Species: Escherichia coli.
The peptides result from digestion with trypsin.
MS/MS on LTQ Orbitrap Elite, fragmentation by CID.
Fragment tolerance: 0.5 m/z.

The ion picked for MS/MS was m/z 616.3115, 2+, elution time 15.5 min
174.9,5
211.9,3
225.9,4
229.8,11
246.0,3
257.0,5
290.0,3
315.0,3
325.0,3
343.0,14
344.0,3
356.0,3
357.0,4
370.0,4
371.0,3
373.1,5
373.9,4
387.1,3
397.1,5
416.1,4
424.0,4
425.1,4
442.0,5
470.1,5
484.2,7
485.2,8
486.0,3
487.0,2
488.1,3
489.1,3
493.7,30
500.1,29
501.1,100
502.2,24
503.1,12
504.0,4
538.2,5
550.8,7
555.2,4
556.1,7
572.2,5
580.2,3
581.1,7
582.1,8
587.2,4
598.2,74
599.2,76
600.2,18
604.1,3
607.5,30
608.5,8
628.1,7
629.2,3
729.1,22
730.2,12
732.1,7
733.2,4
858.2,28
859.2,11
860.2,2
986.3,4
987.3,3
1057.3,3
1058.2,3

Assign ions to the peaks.
y1 174.9 | y2 290.0 | b3-18 356.0 | b3-17 357.0 | b3 373.9 | y8^2+ 493.7 | y4 500.1 | b4 503.1 | b4 isotope 504.0 | b5 604.1 | precursor-18^2+ 607.5 | y5 628.1 | y5 isotope 629.2 | y6 729.1 | y6 isotope 730.2 | b6 732.1 | b6 isotope 733.2 | y7 858.2 | y7 isotope 859.2 | y8 986.3 | y8 isotope 987.3 | b9 1057.3

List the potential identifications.
MNKETQPIDR
Conf.: 0.99

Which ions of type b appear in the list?
b3, b4, b5, b6 and b9.

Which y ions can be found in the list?
y1, y2, y4, y5, y6, y7 and y8.

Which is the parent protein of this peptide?
Protein YciN (yciN, P0AB63), residues 1 to 10.

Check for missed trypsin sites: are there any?
1; cleavage was missed after K3.